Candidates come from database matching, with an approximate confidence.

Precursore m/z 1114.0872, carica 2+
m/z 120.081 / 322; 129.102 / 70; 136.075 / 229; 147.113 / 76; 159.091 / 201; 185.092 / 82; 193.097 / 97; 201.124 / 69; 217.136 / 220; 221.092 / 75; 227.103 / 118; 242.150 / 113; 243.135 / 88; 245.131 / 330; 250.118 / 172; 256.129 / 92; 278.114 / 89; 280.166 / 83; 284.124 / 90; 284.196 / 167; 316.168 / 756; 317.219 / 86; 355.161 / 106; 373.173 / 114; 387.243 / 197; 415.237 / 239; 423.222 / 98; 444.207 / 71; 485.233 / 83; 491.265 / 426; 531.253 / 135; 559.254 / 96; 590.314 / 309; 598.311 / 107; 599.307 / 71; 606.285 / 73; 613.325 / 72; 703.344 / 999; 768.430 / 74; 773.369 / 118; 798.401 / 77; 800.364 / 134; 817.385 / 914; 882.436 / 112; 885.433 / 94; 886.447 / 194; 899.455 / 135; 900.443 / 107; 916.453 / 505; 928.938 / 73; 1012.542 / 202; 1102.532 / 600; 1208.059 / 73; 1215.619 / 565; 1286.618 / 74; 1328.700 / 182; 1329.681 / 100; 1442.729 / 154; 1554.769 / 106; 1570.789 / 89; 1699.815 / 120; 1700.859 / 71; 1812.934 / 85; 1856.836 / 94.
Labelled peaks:
- y1 +K, 147.113
- y3 +GL, 317.219
- y4 +C(+71.04), 491.265
- y5 +D, 606.285
- y6 +P, 703.344
- y7 +N, 817.385
- y8 +V, 916.453
- y9 +W, 1102.532
- y10 +L, 1215.619
- y11 +I, 1328.700
- y12 +N, 1442.729
- y13 +Q, 1570.789
- y15 +LE, 1812.934
- b2 +ML, 245.131
- b3 +A, 316.168
- b4 +V, 415.237
- b8, 899.455
- b9 +I, 1012.542
- y1-H2O, 129.102
- y7-NH3, 800.364
- y10-H2O++, 599.307
- b8-NH3, 882.436
- a2, 217.136
- a4, 387.243
- LE internal, 243.135
- LAV internal, 284.196
- LEQN internal, 485.233
- Imm-W, 159.091
Peptide matches: {"MLAVLEQNILWVNPDC(+71.04)GLK": "good"}
Modified residues: propionamide on C16 | Chemical formula: C100H163N25O28S2 | Theoretical neutral mass: 2226.1541 Da | Precursor error: +2.6 ppm | Intensity explained: 65% | Bonds covered: 15 of 18 | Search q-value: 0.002 | Precursor neutral mass: 2226.160 Da

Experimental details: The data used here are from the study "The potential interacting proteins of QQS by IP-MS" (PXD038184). Material from Arabidopsis thaliana was analysed. Sample conditions: material: anthers; time: flower stage 12-15; extract: immunoprecipitate. The enzyme used for digestion was trypsin. Run on LTQ, fragmented with HCD.